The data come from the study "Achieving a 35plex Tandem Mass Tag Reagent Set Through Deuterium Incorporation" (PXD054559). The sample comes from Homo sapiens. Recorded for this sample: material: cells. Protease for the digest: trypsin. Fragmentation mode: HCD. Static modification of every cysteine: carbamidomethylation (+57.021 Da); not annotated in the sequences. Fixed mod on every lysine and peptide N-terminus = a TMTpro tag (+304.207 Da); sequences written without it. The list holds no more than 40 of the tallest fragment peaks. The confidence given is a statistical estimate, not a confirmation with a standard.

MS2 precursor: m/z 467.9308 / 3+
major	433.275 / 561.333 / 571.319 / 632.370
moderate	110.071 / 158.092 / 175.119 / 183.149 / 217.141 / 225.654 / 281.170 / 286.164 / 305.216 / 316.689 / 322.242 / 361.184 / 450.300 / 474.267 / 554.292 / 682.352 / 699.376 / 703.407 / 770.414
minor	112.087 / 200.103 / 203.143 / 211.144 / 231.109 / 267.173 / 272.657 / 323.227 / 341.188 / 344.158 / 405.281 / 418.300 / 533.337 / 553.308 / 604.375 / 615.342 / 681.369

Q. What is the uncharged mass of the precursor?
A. Result 1400.771 Da; calc: (m/z − 1.00728) × 3.

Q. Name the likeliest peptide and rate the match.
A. QQAAQPLGER (99%)

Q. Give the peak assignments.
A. {"571.319": "y5", "561.333": "b2", "433.275": "b1", "632.370": "b3", "175.119": "y1", "703.407": "b4", "305.216": "intact tag", "770.414": "y7", "474.267": "y4", "699.376": "y6", "361.184": "y3", "682.352": "y6-NH3", "183.149": "internal PL-CO", "554.292": "y5-NH3", "286.164": "y5^2+", "158.092": "y1-NH3", "533.337": "a2", "344.158": "y3-NH3", "405.281": "a1", "604.375": "a3", "200.103": "internal QA", "341.188": "y6-H2O^2+", "615.342": "b3-NH3", "553.308": "y5-H2O", "211.144": "internal PL", "112.087": "R-NH3 immonium", "681.369": "y6-H2O"}